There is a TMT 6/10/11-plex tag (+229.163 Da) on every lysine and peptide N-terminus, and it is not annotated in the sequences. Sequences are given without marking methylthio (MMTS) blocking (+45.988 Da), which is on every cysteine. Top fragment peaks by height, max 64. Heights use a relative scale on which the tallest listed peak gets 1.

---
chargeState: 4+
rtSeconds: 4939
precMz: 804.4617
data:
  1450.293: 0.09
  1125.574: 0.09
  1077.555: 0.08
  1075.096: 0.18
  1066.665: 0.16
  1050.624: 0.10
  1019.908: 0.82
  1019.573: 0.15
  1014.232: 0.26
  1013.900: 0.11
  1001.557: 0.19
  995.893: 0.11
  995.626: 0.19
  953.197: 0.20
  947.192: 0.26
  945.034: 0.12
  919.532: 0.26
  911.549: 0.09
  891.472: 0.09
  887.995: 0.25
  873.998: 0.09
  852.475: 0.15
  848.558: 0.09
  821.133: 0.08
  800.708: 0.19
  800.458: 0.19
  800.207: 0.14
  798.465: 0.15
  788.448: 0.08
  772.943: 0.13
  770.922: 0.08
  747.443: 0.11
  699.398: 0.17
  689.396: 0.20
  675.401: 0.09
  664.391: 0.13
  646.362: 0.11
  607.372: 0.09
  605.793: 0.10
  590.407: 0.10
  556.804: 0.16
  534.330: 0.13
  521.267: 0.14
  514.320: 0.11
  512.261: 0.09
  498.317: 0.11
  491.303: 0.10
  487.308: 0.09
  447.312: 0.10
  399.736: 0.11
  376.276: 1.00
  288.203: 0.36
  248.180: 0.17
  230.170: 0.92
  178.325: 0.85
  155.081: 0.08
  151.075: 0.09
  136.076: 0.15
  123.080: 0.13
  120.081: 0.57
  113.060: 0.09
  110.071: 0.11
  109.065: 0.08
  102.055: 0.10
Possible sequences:
1. GNLANVIRYFPTQALNFAFKDK, 0.99
Modified residues: only the fixed ones
Calculated monoisotopic mass: 3213.8271 Da
Precursor error: -2.9 ppm
Backbone bonds with an ion: 16 of 21
What each peak is:
120.081 → imm(F)
136.076 → imm(Y)
230.170 → tag ion
376.276 → y(1)+
491.303 → y(2)+
498.317 → y(4)++
514.320 → b(3)+
534.330 → b(8)++
607.372 → y(6)++
664.391 → y(7)++
689.396 → b(10)++
699.398 → b(5)+
747.443 → y(9)-H2O++
788.448 → b(12)++
798.465 → b(6)+
800.207 → precursor-NH3++++
800.458 → precursor-NH3++++ iso1
800.708 → precursor-NH3++++ iso2
848.558 → y(3)+
852.475 → b(13)++
887.995 → b(14)++
911.549 → b(7)+
919.532 → y(12)++
947.192 → b(21)+++
995.626 → y(4)+
1001.557 → b(16)++
1050.624 → b(8)-NH3+
1066.665 → y(5)+
1075.096 → b(17)++

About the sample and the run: The sample was taken from Mus musculus. Sample details: strain: C57BL/6J; material: quadriceps muscle; extract: TiO2 phosphopeptide enrichment (acetyl-lysine flow-through); sex: male; mixed groups: young, aged, aged + Corylin, pooled reference. The proteins underwent trypsin digestion. Source instrument: Orbitrap Fusion Lumos.